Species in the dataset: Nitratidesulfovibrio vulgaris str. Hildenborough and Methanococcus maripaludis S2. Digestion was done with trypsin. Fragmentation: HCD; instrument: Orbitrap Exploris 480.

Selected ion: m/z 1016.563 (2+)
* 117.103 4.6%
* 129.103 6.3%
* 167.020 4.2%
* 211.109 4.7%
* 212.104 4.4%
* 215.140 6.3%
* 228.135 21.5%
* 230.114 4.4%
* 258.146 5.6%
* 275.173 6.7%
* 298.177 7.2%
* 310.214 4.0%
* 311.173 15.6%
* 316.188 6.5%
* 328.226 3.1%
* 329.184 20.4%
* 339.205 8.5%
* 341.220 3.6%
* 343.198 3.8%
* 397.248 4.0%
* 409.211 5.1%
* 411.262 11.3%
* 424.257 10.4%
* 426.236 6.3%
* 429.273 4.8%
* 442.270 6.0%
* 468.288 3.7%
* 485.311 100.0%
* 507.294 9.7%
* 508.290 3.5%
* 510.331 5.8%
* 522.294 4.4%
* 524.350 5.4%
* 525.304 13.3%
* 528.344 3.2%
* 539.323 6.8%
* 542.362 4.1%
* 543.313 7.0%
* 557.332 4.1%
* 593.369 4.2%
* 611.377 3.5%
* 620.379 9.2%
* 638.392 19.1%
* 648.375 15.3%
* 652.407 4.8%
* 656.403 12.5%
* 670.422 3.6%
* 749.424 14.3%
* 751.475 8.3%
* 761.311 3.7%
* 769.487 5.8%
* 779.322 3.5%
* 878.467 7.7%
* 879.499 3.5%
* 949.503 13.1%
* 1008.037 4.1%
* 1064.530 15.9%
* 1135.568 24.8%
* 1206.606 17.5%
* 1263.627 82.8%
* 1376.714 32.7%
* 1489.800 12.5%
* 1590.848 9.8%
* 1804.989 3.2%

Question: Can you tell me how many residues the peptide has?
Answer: A total of 19 residues.

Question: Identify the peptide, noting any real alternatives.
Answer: VQTLTLLGAADAETYPLQK 99%

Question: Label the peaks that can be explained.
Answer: y1-H2O (129.103); b2-NH3 (211.109); int(QT-H2O) (212.104); int(TL) (215.140); b2 (228.135); int(QT) (230.114); y2-NH3 (258.146); y2 (275.173); int(TLT-H2O) (298.177); int(LTL-H2O) (310.214); b3-H2O (311.173); int(TLT) (316.188); int(LTL) (328.226); b3 (329.184); int(PLQ) (339.205); int(QTL) (343.198); b4-H2O (424.257); int(TLTL) (429.273); b4 (442.270); y4-NH3 (468.288); y4 (485.311); b5-H2O (525.304); b5 (543.313); b6-H2O (638.392); y5 (648.375); b6 (656.403); y6 (749.424); b7-H2O (751.475); b7 (769.487); y7 (878.467); y8 (949.503); prec-NH3(2+) (1008.037); y9 (1064.530); y10 (1135.568); y11 (1206.606); y12 (1263.627); y13 (1376.714); y14 (1489.800); y15 (1590.848); y17 (1804.989)

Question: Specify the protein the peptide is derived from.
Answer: Asparagine--tRNA ligase (asnS, Q72G53, Nitratidesulfovibrio vulgaris), residues 91 to 109.

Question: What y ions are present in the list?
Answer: y2, y4, y5, y6, y7, y8, y9, y10, y11, y12, y13, y14, y15 and y17.